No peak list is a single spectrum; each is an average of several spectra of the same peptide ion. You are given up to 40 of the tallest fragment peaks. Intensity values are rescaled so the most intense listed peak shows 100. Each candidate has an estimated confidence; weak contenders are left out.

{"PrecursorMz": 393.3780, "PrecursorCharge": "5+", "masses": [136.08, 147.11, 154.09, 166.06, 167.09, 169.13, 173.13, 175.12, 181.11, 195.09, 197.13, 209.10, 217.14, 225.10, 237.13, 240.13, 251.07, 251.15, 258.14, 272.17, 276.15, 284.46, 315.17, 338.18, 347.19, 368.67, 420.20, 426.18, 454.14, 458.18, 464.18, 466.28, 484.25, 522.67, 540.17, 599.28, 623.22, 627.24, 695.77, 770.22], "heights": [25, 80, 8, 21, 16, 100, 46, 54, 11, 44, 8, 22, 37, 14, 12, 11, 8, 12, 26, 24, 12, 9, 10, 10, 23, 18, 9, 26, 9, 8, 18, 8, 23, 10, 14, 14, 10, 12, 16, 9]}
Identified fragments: y1 +K = 147.11, y2 +E = 276.15, y3 +A = 347.19, y4 +H = 484.25, y5 +D = 599.28, y6++ +H = 368.67, y7++ +D = 426.18, y7+++ = 284.46, y11++ = 627.24, y12++ +H = 695.77, y12+++ = 464.18, y2-H2O = 258.14, a2 = 217.14, int(SIH) = 338.18, int(KSIH) = 466.28
Match: LMKSIHGDDDDHDHAEK
Probability: 0.99
Calculated monoisotopic mass: 1961.8538 Da | Intensity explained: 39% | From protein: High-affinity zinc uptake system protein ZnuA (znuA, P39172) | Protein positions: 114-130

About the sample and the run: Sample source (organism): Escherichia coli. These are HCD spectra.